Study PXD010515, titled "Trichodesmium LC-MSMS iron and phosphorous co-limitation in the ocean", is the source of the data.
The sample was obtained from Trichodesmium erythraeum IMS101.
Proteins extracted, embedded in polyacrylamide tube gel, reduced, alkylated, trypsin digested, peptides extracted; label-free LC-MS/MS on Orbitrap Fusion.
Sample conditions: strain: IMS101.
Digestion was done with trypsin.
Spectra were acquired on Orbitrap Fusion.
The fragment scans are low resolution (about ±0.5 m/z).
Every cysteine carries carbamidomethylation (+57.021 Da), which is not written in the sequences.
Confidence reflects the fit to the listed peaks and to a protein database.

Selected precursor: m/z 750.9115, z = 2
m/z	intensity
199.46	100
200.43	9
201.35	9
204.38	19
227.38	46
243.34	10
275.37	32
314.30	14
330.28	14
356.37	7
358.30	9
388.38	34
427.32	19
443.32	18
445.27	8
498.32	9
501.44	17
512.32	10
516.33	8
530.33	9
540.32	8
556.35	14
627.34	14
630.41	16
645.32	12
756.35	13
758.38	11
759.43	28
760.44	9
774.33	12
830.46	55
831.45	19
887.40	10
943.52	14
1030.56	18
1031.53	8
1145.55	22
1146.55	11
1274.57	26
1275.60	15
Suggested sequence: LLEDSLAEEILAGK
ID confidence: confident, 99%
Chemical formula: C66H113N15O24; Precursor error: +0.1 ppm; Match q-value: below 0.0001; Protein match: ATPase AAA-2 (Tery_2437, Q112C2); Protein's organism: Trichodesmium erythraeum; Order taken from the database: G13-K14
Marked peaks: 199.46 is a2; 830.46 is y8; 227.38 is b2; 388.38 is y4; 275.37 is y3; 759.43 is y7; 1274.57 is y12; 1145.55 is y11; 831.45 is y8+i; 204.38 is y2; 1030.56 is y10; 443.32 is a4; 501.44 is y5; 630.41 is y6; 1275.60 is y12+i; 943.52 is y9; 1146.55 is y11+i; 530.33 is a5; 760.44 is y7+i; 1031.53 is y10+i; 540.32 is b5-H2O; 356.37 is b3